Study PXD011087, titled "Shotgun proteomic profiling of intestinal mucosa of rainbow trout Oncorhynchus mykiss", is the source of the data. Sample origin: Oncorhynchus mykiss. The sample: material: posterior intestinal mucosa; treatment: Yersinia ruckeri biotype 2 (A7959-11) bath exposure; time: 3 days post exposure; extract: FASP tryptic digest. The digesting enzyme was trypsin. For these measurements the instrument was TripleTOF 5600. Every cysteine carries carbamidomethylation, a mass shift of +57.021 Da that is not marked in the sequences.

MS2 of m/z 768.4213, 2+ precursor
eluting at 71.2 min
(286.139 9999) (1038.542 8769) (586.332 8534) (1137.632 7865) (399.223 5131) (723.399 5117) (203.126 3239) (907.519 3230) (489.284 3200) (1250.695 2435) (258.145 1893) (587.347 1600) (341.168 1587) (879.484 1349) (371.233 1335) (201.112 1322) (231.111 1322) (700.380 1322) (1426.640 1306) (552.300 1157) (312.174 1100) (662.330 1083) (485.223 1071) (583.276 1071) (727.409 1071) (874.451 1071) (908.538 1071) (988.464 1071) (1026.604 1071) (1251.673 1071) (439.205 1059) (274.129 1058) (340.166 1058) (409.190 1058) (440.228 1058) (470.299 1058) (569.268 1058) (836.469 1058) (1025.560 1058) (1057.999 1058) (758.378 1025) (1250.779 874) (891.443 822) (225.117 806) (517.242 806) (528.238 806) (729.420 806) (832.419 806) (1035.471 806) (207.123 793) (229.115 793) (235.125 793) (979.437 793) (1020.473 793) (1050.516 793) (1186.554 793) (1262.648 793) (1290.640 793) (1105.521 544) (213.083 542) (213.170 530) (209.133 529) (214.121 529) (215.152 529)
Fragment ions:
286.139 b3
1038.542 y9
586.332 y5
1137.632 y10
399.223 b4
723.399 y6
907.519 y8
489.284 y4
1250.695 y11
258.145 a3
700.380 b7
440.228 internal-PGWV
836.469 y7
Assignment: DGILVMAIHPGWVK
Est. probability: 0.99
Modified residues: none | Calculated mass: 1534.8330 Da | Precursor error: -3.2 ppm | Bond coverage: 8 of 13 | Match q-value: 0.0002 | From protein: Zgc:158868 (zgc:158868, A0A060WUA4) | Residues: 210-223 | Species: Oncorhynchus mykiss | Observed mass: 1534.828 Da | Residues whose order the peaks leave open: D1-I3, G11-K14